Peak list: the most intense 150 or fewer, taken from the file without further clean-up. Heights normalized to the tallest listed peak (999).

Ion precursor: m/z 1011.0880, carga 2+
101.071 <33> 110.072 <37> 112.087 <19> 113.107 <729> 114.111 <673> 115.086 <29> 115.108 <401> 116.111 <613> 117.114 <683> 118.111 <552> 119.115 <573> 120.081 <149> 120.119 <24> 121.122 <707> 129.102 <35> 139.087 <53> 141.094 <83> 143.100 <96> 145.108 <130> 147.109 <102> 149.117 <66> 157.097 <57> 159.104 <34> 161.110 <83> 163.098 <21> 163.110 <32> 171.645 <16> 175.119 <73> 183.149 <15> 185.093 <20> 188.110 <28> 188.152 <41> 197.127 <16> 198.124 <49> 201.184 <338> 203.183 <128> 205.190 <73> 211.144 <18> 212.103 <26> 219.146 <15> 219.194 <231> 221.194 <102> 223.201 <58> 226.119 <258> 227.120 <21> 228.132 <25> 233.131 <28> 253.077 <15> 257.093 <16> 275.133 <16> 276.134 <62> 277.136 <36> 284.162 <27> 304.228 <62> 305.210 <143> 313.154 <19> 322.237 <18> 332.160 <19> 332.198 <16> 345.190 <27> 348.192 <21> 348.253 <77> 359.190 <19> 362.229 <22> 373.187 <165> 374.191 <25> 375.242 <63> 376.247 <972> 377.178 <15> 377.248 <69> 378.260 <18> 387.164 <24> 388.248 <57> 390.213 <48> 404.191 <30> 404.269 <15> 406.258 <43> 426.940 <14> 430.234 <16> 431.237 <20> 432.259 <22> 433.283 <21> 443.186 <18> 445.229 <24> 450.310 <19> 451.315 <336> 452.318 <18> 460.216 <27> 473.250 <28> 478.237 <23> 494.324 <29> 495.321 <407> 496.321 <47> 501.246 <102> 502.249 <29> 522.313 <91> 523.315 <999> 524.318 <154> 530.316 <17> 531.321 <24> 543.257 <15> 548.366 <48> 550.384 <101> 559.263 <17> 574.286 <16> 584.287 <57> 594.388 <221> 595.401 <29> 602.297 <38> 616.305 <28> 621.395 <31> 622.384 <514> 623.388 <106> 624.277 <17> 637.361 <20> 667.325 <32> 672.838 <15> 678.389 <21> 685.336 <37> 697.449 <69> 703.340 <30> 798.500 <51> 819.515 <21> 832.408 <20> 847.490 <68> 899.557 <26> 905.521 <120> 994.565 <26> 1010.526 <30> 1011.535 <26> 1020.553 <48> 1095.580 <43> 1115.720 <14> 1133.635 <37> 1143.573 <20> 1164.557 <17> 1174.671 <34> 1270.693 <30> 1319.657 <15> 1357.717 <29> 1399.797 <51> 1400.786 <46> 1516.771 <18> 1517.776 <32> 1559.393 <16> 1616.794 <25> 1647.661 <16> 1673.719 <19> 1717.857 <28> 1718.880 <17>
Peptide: (itraq8)-AFVPQFQTTFVK(itraq8)
How sure: very high, 99%
Molecular formula: C83[13C]14H149N21[15N]2O23
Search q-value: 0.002
Protein's organism: Phaeodactylum tricornutum
What each peak is:
- imm(Q), 101.071
- reporter ion, 113.107
- reporter ion, 114.111
- reporter ion, 115.108
- reporter ion, 116.111
- reporter ion, 117.114
- reporter ion, 118.111
- reporter ion, 119.115
- reporter ion, 120.119
- reporter ion, 121.122
- int VP, 197.127
- int PQ-CO, 198.124
- int PQ, 226.119
- int PQ iso1, 227.120
- int QF, 276.134
- whole tag, 305.210
- int TFV, 348.192
- a1, 348.253
- int PQF, 373.187
- int PQF iso1, 374.191
- b1, 376.247
- int FQT, 377.178
- b1 iso1, 377.248
- int QFQ, 404.191
- y1, 451.315
- y1 iso1, 452.318
- a2, 495.321
- a2 iso1, 496.321
- int PQFQ, 501.246
- int PQFQ iso1, 502.249
- b2, 523.315
- b2 iso1, 524.318
- y2, 550.384
- a3, 594.388
- b3, 622.384
- b3 iso1, 623.388
- y3, 697.449
- int PQFQTT, 703.340
- y4, 798.500
- b5, 847.490
- y5, 899.557
- b6, 994.565
- y7, 1174.671
- y9, 1399.797

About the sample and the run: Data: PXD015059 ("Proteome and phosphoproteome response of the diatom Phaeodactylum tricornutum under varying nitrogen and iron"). This one is from Phaeodactylum tricornutum. Trypsin digestion, iTRAQ 8-plex labelling, fractionation, IMAC phosphopeptide enrichment for phospho runs, LC-MS/MS on LTQ Orbitrap Velos or Velos Pro. Conditions of this sample: material: cells. Enzyme: trypsin. The mass spectrometer used for acquisition was LTQ Orbitrap Velos.